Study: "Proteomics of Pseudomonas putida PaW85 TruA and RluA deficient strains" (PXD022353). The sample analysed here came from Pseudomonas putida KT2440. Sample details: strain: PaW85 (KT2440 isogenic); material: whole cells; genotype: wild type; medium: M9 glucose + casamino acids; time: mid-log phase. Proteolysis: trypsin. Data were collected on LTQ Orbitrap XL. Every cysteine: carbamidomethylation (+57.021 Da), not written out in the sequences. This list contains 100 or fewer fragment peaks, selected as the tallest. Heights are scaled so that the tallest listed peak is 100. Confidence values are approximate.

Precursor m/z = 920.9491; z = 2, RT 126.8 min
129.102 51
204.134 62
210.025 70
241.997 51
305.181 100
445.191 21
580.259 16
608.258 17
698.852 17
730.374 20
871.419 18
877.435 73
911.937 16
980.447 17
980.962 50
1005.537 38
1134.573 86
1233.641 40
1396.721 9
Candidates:
#1 VSEEYVEKFTN[Ammonia-loss]GAVTGK, medium, 70%
Observed mass: 1839.884 Da
Peak labels:
129.10	y1-H2O+
204.13	y2+
305.18	y3+
445.19	b4+
580.26	a5+
608.26	b5+
698.85	y13++
730.37	y8+
871.42	y16++
877.44	y9+
911.94	precursor-H2O++
1005.54	y10+
1134.57	y11+
1233.64	y12+
1396.72	y13+